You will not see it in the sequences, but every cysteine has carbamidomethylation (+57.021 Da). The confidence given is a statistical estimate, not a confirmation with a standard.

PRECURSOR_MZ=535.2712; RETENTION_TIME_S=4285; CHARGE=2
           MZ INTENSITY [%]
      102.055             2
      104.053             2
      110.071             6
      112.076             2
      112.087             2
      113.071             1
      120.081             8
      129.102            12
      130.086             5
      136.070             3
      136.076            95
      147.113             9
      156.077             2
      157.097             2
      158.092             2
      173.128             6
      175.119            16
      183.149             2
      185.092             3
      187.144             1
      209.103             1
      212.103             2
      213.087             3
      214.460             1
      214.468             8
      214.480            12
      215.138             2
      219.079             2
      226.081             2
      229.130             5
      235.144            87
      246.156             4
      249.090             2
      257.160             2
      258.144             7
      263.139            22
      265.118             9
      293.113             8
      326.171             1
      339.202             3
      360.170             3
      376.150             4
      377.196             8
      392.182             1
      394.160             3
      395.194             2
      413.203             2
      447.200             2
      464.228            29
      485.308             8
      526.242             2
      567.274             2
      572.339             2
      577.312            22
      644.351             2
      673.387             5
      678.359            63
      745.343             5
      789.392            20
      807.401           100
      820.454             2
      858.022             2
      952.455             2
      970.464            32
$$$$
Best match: VYETISMAR
Posterior probability: 90%
Other candidates: nothing close
Mods: none
Monoisotopic mass: 1068.5274 Da
Error: +0.4 ppm
Share of listed intensity explained: 80%
Neutral mass: 1068.528 Da
Order not shown by the fragments: none
Fragment ions:
- 102.06: immonium E
- 104.05: immonium M
- 112.09: immonium R-17
- 136.08: immonium Y
- 158.09: y1-17
- 175.12: y1
- 187.14: int TI-28
- 215.14: int TI
- 219.08: int SM
- 229.13: y2-17
- 235.14: a2
- 246.16: y2
- 263.14: b2
- 265.12: int YE-28
- 293.11: int YE
- 360.17: y3-17
- 376.15: int YET-18
- 377.20: y3
- 392.18: b3
- 394.16: int YET
- 447.20: y4-17
- 464.23: y4
- 577.31: y5
- 678.36: y6
- 789.39: y7-18
- 807.40: y7
- 952.46: y8-18
- 970.46: y8

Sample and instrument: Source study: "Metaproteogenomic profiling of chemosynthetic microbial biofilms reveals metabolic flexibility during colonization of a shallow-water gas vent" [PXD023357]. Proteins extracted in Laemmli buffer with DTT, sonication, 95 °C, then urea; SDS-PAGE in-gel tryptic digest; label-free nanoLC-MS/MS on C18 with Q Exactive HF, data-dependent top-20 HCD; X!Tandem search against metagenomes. Experimental condition: organism: microbial mat metagenome (Epsilon- and Gammaproteobacteria); material: filamentous microbial biofilm; setting: shallow-water marine gas vent, about 3 m depth; extract: total protein, Laemmli buffer and urea, in-gel trypsin digest; method: label-free nanoLC-MS/MS, C18, Q Exactive HF, data-dependent acquisition. Proteolysis: trypsin.